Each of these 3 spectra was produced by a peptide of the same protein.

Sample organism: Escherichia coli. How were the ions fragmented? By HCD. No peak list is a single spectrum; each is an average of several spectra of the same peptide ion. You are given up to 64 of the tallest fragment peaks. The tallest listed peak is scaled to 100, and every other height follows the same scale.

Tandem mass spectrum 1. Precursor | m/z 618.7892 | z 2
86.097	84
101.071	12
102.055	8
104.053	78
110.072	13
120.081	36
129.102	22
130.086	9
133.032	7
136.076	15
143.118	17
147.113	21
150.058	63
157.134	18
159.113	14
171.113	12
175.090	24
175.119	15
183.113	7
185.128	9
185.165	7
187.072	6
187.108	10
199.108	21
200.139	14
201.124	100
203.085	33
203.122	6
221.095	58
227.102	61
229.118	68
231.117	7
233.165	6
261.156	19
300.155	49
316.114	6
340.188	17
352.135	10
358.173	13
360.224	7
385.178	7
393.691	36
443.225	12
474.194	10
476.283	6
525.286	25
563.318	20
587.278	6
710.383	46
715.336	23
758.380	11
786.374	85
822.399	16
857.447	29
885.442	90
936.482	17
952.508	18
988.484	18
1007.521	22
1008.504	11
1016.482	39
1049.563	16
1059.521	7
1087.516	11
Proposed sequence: SRDDLQAVMAM
Reliability: confident
Matched peaks: 86.10 is immonium L/I, 101.07 is immonium Q, 104.05 is immonium M, 150.06 is y1, 203.09 is y2-H2O, 221.10 is y2, 352.14 is y3, 358.17 is b6^2+, 385.18 is b7-NH3^2+, 393.69 is b7^2+, 443.23 is b8^2+, 474.19 is b4, 587.28 is b5, 715.34 is b6, 758.38 is a7, 786.37 is b7, 857.45 is a8, 885.44 is b8, 988.48 is a9, 1016.48 is b9, 1059.52 is a10, 1087.52 is b10

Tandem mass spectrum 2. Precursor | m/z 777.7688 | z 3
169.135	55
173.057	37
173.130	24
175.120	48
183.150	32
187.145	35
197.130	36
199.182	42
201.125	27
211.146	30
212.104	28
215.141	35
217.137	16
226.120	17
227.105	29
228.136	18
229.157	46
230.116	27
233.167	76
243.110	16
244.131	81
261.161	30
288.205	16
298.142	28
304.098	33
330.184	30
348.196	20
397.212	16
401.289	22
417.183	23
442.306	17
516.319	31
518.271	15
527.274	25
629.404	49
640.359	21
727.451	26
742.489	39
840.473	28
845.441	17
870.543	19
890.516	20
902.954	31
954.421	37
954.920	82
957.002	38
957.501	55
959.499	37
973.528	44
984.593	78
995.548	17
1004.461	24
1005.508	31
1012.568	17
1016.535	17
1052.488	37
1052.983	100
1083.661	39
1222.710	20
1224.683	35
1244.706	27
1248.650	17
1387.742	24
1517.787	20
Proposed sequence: TIKVLSESDFQVNQLLDILR
Reliability: confident
Matched peaks: 175.12 is y1, 187.15 is a2, 197.13 is b2-H2O, 215.14 is b2, 288.21 is y2, 401.29 is y3, 442.31 is b4, 516.32 is y4, 629.40 is y5, 742.49 is y6, 870.54 is y7, 957.50 is b17-NH3^2+, 973.53 is b9, 984.59 is y8, 1083.66 is y9, 1248.65 is b11

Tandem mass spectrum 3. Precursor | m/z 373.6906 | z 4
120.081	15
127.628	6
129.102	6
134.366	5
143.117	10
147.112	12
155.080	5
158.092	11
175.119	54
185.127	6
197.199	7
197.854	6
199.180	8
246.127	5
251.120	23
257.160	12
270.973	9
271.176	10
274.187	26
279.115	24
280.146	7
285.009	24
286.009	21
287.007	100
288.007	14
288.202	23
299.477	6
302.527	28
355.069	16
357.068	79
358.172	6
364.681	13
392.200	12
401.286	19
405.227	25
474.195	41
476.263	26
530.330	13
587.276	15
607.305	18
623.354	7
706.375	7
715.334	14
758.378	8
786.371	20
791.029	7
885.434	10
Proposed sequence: SRDDLQAVMAMVR
Reliability: confident
Matched peaks: 158.09 is y1-NH3, 175.12 is y1, 257.16 is y2-NH3, 274.19 is y2, 358.17 is b6^2+, 405.23 is y3, 474.20 is b4, 476.26 is y4, 587.28 is b5, 607.31 is y5, 706.38 is y6, 715.33 is b6, 758.38 is a7, 786.37 is b7, 885.43 is b8

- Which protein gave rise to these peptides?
  Nucleotide-binding protein YajQ (yajQ, P0A8E7).

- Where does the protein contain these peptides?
  TIKVLSESDFQVNQLLDILR (47-66), SRDDLQAVMAM (136-146), SRDDLQAVMAMVR (136-148).

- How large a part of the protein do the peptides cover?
  33 of 163 amino acid residues (20%).